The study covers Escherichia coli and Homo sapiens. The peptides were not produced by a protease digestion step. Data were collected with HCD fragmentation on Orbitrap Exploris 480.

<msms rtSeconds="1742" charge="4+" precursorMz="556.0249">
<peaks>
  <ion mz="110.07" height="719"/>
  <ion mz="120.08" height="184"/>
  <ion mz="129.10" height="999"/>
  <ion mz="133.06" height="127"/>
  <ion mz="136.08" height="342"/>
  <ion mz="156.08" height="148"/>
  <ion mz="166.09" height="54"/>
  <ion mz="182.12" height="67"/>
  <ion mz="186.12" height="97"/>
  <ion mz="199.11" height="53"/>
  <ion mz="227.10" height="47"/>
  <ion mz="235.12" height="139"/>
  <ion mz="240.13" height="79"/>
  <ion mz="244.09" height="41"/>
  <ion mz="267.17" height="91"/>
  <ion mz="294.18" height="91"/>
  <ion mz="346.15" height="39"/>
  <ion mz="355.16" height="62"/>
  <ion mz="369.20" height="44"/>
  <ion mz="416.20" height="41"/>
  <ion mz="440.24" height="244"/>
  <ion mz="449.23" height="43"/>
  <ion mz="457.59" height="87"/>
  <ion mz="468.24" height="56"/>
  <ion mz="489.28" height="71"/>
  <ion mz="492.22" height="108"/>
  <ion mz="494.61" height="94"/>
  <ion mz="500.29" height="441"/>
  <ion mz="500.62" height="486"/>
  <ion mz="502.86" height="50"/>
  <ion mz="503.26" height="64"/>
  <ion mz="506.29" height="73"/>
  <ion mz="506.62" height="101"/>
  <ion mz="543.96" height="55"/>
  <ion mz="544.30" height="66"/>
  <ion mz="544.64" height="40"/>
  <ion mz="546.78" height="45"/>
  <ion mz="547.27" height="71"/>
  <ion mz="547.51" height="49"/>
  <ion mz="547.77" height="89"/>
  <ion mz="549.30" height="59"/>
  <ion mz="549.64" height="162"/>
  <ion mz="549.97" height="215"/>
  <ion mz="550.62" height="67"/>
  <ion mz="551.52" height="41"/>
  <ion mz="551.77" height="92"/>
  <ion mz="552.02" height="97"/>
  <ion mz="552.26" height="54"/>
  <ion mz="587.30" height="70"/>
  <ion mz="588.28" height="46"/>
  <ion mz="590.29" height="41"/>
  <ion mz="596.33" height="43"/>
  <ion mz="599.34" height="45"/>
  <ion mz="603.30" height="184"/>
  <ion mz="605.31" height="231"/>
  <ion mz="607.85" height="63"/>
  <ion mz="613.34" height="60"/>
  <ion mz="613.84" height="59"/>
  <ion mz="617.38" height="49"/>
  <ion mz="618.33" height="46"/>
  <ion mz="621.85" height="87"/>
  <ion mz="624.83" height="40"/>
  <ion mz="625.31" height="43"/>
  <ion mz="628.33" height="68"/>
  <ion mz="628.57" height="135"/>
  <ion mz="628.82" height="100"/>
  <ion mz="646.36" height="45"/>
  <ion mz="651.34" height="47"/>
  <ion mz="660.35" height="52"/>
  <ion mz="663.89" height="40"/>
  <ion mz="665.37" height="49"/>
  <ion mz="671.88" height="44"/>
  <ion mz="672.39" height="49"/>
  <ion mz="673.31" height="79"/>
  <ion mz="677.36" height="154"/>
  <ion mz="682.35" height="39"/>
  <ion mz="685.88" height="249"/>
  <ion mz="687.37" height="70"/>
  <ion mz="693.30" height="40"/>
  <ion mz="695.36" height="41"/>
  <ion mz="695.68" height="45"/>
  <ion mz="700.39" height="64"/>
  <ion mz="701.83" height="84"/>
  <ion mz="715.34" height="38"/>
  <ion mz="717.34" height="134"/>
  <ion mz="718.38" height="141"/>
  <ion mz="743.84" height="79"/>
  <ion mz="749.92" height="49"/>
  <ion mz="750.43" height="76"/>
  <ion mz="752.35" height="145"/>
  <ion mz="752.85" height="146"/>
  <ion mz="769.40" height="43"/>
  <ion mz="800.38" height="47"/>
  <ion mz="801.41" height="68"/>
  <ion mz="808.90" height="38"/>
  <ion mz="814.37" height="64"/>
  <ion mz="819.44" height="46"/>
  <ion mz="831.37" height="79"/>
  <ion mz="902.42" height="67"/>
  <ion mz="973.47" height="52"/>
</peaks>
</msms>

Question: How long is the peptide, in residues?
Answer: Its length is 20 residues.

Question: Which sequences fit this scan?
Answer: HPEQLITGKEDAANNYARGH (99%)

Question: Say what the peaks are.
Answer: 110.07 -> imm H; 136.08 -> imm Y; 156.08 -> y1; 235.12 -> b2; 346.15 -> b3-18; 355.16 -> internal PEQ; 369.20 -> y3; 416.20 -> y7^2; 440.24 -> y4; 468.24 -> internal PEQL; 492.22 -> b4; 551.52 -> precursor-18^4; 551.77 -> precursor-17^4; 552.02 -> precursor-17^4 13C; 587.30 -> b5-18; 588.28 -> b5-17; 603.30 -> y5; 605.31 -> b5; 651.34 -> b12-18^2; 673.31 -> y12^2; 693.30 -> y13-17^2; 700.39 -> b6-18; 701.83 -> y13^2; 717.34 -> y6; 718.38 -> b6; 743.84 -> y14-17^2; 752.35 -> y14^2; 752.85 -> y14^2 13C; 800.38 -> y15-17^2; 808.90 -> y15^2; 814.37 -> y7-17; 819.44 -> b7; 902.42 -> y8; 973.47 -> y9

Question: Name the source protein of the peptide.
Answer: Tubulin alpha-1A chain (TUBA1A, Q71U36, Homo sapiens), residues 88 to 107; it is shared, with other genes numbering 5.

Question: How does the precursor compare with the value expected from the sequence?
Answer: Computed m/z 556.0241, giving +1.5 ppm error.

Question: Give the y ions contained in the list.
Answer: y1, y3, y4, y5, y6, y7, y8, y9, y12, y13, y14 and y15.